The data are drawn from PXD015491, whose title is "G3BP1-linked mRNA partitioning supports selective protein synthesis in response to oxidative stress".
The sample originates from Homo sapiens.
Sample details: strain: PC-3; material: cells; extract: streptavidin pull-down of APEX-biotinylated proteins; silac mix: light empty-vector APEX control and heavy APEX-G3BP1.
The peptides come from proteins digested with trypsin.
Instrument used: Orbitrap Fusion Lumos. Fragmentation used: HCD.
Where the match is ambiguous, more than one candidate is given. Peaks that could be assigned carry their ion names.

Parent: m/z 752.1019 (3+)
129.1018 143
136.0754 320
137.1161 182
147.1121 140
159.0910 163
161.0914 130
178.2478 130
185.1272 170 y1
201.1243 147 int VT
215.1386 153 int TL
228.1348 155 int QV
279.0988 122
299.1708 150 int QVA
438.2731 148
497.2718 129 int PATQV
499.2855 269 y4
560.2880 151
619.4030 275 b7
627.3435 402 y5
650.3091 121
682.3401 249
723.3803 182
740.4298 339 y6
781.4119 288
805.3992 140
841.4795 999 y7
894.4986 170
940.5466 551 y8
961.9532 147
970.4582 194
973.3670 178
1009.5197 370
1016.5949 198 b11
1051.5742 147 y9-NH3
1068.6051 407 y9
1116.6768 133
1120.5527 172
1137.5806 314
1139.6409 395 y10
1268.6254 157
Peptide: LK(+8)AGVAAPATQVAQVTLQSVQR(+10)
Reliability: good, 90%
Modifications: a heavy SILAC label on K2 and a heavy SILAC label on R22 | Molecular formula: C85[13C]12H170N24[15N]6O30 | Calculated monoisotopic mass: 2253.2924 Da | Explained intensity: 52% | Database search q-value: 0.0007 | Taxon: Homo sapiens | Precursor neutral mass: 2253.284 Da